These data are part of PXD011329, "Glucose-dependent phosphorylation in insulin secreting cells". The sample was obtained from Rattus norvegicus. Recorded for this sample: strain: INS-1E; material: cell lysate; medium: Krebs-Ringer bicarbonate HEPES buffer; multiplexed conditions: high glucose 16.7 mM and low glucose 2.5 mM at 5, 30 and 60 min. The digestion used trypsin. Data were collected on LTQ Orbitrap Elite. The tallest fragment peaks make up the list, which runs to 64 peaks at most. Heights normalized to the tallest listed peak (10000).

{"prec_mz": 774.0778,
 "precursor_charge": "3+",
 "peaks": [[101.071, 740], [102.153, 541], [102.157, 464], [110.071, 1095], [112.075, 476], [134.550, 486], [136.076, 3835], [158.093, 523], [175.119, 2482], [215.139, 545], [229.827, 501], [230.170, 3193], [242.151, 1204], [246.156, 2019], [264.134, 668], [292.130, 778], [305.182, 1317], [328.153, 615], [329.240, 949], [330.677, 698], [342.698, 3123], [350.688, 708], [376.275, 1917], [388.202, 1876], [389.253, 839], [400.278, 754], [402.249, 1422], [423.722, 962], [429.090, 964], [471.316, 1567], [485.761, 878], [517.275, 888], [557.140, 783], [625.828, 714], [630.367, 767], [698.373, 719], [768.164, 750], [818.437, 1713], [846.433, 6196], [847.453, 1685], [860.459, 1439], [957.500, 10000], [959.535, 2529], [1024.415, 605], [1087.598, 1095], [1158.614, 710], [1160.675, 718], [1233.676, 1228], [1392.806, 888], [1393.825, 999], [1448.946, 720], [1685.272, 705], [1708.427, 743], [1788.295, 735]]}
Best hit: [TMT6plex]-VAASC[Carbamidomethyl]GAIQYIPTELDQVR, probability 0.99
Chemical formula: C98[13C]4H167N26[15N]O32S
Theoretical neutral mass: 2319.2096 Da
Share of listed intensity explained: 57%
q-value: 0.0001
Protein's organism: Rattus norvegicus
Peak labels:
175.119 y1
402.249 y3
517.275 y4
630.367 y5
860.459 y7
957.500 y8
1233.676 y10
329.240 b1
400.278 b2
471.316 b3
846.433 b7
959.535 b8
1087.598 b9
158.093 y1-17
242.151 int IQ
264.134 int QY-28
292.130 int QY
328.153 int PTE
101.071 imm. Q
136.076 imm. Y
230.170 intact tag